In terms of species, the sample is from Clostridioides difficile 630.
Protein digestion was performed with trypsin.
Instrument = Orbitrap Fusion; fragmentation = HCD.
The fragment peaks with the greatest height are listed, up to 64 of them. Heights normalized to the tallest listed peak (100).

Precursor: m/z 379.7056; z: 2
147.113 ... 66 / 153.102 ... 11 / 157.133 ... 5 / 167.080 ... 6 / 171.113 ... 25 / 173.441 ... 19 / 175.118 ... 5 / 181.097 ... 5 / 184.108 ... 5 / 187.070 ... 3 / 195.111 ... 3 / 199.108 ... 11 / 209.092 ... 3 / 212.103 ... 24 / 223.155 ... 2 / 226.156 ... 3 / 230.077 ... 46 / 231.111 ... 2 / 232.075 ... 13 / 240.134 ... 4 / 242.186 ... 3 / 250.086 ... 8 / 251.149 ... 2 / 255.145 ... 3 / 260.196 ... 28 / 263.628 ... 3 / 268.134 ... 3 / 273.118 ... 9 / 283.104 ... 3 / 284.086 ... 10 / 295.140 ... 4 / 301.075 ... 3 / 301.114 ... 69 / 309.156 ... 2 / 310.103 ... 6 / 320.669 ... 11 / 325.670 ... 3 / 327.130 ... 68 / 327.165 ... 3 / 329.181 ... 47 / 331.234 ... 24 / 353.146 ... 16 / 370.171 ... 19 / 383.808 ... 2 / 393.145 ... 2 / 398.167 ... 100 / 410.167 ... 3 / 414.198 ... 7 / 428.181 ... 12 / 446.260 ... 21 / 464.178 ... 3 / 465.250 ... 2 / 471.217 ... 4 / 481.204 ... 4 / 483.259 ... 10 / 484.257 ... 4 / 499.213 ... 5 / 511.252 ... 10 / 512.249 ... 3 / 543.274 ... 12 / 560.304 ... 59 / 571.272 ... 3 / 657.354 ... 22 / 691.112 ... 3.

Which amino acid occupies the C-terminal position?
Lysine, i.e. K.

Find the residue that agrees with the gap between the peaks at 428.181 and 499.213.
Difference 71.032, in line with alanine (A) (residue mass 71.037).

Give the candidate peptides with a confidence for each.
TPNDAIK (99%)

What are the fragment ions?
mz,ion
147.113,y1+ +K
260.196,y2+ +I
331.234,y3+ +A
446.260,y4+ +D
560.304,y5+ +N
657.354,y6+ +P
329.181,y6++
199.108,b2+ +TP
428.181,b4+ +ND
499.213,b5+ +A
242.186,y2-H2O+
543.274,y5-NH3+
320.669,y6-NH3++
181.097,b2-H2O+
295.140,b3-H2O+
410.167,b4-H2O+
481.204,b5-H2O+
171.113,a2+
471.217,a5+
301.114,int NDA
327.130,int PND
398.167,int PNDA
414.198,int NDAI
511.252,int PNDAI